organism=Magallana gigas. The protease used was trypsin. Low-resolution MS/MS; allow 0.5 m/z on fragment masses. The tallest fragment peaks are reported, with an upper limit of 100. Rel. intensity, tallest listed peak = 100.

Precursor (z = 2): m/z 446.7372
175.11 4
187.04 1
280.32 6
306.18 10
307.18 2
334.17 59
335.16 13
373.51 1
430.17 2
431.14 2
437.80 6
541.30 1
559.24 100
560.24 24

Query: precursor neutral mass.
Computed: 891.460 Da. Method: (m/z − 1.00728) × 2.

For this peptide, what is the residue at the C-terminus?
R = arginine.

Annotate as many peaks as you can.
* 175.11 = y1
* 280.32 = y5^2
* 306.18 = a2
* 334.17 = b2
* 431.14 = b3
* 437.80 = prec-H2O^2
* 541.30 = y5-H2O
* 559.24 = y5
* 560.24 = y5+i

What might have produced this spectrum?
  FWPTVSR: very high

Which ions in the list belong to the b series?
b2 and b3.

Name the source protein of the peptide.
glycine dehydrogenase (aminomethyl-transferring) (CGI_10021361, K1RG52), residues 1196 to 1202; it is shared, with other genes numbering 1.

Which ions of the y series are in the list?
y1 and y5.